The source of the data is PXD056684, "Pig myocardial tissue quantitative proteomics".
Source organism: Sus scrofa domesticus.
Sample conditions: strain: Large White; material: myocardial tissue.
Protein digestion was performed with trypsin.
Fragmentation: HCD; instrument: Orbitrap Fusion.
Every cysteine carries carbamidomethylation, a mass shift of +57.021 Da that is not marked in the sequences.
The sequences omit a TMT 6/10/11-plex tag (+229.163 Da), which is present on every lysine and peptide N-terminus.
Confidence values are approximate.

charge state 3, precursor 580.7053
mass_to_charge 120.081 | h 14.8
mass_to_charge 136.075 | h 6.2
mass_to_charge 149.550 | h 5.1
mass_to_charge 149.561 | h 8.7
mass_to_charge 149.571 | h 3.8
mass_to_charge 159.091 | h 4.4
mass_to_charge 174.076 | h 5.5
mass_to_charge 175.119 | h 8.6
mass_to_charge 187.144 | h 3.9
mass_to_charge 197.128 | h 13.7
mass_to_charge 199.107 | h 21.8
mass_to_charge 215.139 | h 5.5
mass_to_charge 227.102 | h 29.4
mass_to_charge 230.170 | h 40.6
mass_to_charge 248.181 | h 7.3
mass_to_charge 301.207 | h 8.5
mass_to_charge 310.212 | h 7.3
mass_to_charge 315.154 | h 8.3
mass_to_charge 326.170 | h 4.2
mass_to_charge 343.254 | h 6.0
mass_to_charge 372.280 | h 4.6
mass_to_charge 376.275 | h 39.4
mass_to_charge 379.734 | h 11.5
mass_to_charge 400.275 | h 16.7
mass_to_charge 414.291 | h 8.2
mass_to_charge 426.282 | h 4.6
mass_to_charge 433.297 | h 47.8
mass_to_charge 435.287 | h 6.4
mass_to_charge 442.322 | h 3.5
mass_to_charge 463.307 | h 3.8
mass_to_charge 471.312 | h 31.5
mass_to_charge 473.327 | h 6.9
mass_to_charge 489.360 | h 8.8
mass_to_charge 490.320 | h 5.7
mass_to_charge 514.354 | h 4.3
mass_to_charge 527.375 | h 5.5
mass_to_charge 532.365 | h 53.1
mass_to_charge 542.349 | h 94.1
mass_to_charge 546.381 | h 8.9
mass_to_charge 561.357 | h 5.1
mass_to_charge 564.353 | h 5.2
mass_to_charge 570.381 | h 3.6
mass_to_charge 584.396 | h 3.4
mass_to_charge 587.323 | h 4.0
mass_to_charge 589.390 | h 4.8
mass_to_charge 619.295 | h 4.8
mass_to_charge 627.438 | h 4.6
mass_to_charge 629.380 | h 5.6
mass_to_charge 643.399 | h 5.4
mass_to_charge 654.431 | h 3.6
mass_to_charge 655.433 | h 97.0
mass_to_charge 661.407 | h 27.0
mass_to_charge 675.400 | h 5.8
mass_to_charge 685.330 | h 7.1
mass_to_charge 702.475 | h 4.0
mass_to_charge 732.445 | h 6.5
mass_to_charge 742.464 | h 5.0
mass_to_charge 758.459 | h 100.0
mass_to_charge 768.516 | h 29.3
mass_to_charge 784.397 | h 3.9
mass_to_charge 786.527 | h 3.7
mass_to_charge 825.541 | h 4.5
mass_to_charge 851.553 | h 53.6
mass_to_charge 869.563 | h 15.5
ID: AVAALLTIPEVGK (confident)
Modified residues: only the fixed ones
Chemical formula: C75[13C]8H144N16[15N]2O21
Calculated mass: 1739.0963 Da
Matched intensity: 77%
Backbone bonds with an ion: 12 of 12
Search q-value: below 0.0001
Order taken from the database: none
Identified fragments:
mass_to_charge 120.081 | h 14.8 | ion ?
mass_to_charge 136.075 | h 6.2 | ion ?
mass_to_charge 149.550 | h 5.1 | ion ?
mass_to_charge 149.561 | h 8.7 | ion ?
mass_to_charge 149.571 | h 3.8 | ion ?
mass_to_charge 159.091 | h 4.4 | ion ?
mass_to_charge 174.076 | h 5.5 | ion ?
mass_to_charge 175.119 | h 8.6 | ion ?
mass_to_charge 187.144 | h 3.9 | ion internal LT-CO
mass_to_charge 197.128 | h 13.7 | ion internal LT-H2O
mass_to_charge 199.107 | h 21.8 | ion internal PE-CO
mass_to_charge 215.139 | h 5.5 | ion internal LT
mass_to_charge 227.102 | h 29.4 | ion internal PE
mass_to_charge 230.170 | h 40.6 | ion intact tag
mass_to_charge 248.181 | h 7.3 | ion ?
mass_to_charge 301.207 | h 8.5 | ion b(1)
mass_to_charge 310.212 | h 7.3 | ion ?
mass_to_charge 315.154 | h 8.3 | ion ?
mass_to_charge 326.170 | h 4.2 | ion internal PEV
mass_to_charge 343.254 | h 6.0 | ion ?
mass_to_charge 372.280 | h 4.6 | ion a(2)
mass_to_charge 376.275 | h 39.4 | ion y(1)
mass_to_charge 379.734 | h 11.5 | ion y(5)^2
mass_to_charge 400.275 | h 16.7 | ion b(2)
mass_to_charge 414.291 | h 8.2 | ion ?
mass_to_charge 426.282 | h 4.6 | ion ?
mass_to_charge 433.297 | h 47.8 | ion y(2)
mass_to_charge 435.287 | h 6.4 | ion ?
mass_to_charge 442.322 | h 3.5 | ion ?
mass_to_charge 463.307 | h 3.8 | ion ?
mass_to_charge 471.312 | h 31.5 | ion b(3)
mass_to_charge 473.327 | h 6.9 | ion ?
mass_to_charge 489.360 | h 8.8 | ion ?
mass_to_charge 490.320 | h 5.7 | ion ?
mass_to_charge 514.354 | h 4.3 | ion y(3)-H2O
mass_to_charge 527.375 | h 5.5 | ion ?
mass_to_charge 532.365 | h 53.1 | ion y(3)
mass_to_charge 542.349 | h 94.1 | ion b(4)
mass_to_charge 546.381 | h 8.9 | ion ?
mass_to_charge 561.357 | h 5.1 | ion ?
mass_to_charge 564.353 | h 5.2 | ion ?
mass_to_charge 570.381 | h 3.6 | ion ?
mass_to_charge 584.396 | h 3.4 | ion ?
mass_to_charge 587.323 | h 4.0 | ion ?
mass_to_charge 589.390 | h 4.8 | ion ?
mass_to_charge 619.295 | h 4.8 | ion ?
mass_to_charge 627.438 | h 4.6 | ion a(5)
mass_to_charge 629.380 | h 5.6 | ion ?
mass_to_charge 643.399 | h 5.4 | ion y(4)-H2O
mass_to_charge 654.431 | h 3.6 | ion ?
mass_to_charge 655.433 | h 97.0 | ion b(5)
mass_to_charge 661.407 | h 27.0 | ion y(4)
mass_to_charge 675.400 | h 5.8 | ion ?
mass_to_charge 685.330 | h 7.1 | ion ?
mass_to_charge 702.475 | h 4.0 | ion ?
mass_to_charge 732.445 | h 6.5 | ion ?
mass_to_charge 742.464 | h 5.0 | ion ?
mass_to_charge 758.459 | h 100.0 | ion y(5)
mass_to_charge 768.516 | h 29.3 | ion b(6)
mass_to_charge 784.397 | h 3.9 | ion ?
mass_to_charge 786.527 | h 3.7 | ion ?
mass_to_charge 825.541 | h 4.5 | ion ?
mass_to_charge 851.553 | h 53.6 | ion b(7)-H2O
mass_to_charge 869.563 | h 15.5 | ion b(7)